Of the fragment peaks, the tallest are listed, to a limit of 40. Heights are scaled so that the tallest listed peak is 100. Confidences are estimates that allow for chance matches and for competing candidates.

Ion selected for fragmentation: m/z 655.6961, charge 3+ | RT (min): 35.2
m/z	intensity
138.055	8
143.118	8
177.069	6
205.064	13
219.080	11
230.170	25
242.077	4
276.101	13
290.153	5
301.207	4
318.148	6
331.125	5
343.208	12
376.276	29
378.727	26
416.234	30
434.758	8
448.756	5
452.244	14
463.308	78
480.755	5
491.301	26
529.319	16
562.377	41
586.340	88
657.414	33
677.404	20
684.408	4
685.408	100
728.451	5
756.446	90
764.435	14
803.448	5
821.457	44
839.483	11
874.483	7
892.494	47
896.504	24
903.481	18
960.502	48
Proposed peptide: [+229.1629]-ADIGVAM[+15.9949]GIAGSDVSK[+229.1629] (confident)
PTMs: a TMT 6/10/11-plex tag on the N-terminus, oxidation on M7 and a TMT 6/10/11-plex tag on K16 | Molecular formula: C78[13C]8H147N19[15N]2O28S | Intensity explained: 87% | Backbone bonds with an ion: 15 of 15 | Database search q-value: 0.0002 | Organism: Rattus norvegicus | Stretches of unproven order: none
Identified fragments:
376.276,y1 +K[+229.1629]
463.308,y2 +S
562.377,y3 +V
677.404,y4 +D
764.435,y5 +S
821.457,y6 +G
892.494,y7 +A
301.207,b1 +[+229.1629]-A
416.234,b2 +D
529.319,b3 +I
586.340,b4 +G
685.408,b5 +V
756.446,b6 +A
903.481,b7 +M[+15.9949]
960.502,b8 +G
803.448,y6-H2O
874.483,y7-H2O
839.483,b7-CH4SO
896.504,b8-CH4SO
657.414,a5
728.451,a6
177.069,internal M[+15.9949]G-CO
205.064,internal M[+15.9949]G
219.080,internal AM[+15.9949]
276.101,internal AM[+15.9949]G
318.148,internal VAM[+15.9949]
331.125,internal AGSD
230.170,cleaved tag

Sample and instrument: Derived from Rattus norvegicus. The sample: material: whole brain. Proteins were subjected to digestion with trypsin. Fragmentation: HCD; instrument: Orbitrap Fusion.